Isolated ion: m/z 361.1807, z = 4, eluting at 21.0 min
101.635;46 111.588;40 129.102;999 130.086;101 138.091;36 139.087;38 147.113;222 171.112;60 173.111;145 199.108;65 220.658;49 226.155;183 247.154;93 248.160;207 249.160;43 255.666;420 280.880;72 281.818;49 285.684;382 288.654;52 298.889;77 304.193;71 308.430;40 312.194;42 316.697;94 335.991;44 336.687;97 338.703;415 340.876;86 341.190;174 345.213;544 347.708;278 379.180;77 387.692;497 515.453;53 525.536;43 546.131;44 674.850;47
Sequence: KEPQEPEVC(+57.02)PTK 90%
Modified residues: carbamidomethylation on C9; Calculated monoisotopic mass: 1440.6919 Da; Precursor mass error: +1.3 ppm; Explained intensity: 37%; Cleavages seen: 3 of 11; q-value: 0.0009; From protein: Isoform 3 of Ligand-dependent corepressor (LCOR, Q96JN0-3); Organism: Homo sapiens; Precursor neutral mass: 1440.694 Da; Order not fixed by the main ion series: K1-C9
Interpreted peaks:
- 147.113: y1+
- 248.160: y2+
- 345.213: y3+
- 173.111: y3++
- 129.102: y1-H2O+
- 130.086: y1-NH3+

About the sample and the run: Derived from Homo sapiens. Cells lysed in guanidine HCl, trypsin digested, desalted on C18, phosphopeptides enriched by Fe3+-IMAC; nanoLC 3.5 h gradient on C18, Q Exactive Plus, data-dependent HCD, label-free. Enzymatic digestion was performed using trypsin. For these measurements the instrument was Q Exactive Plus and fragmentation was done by HCD.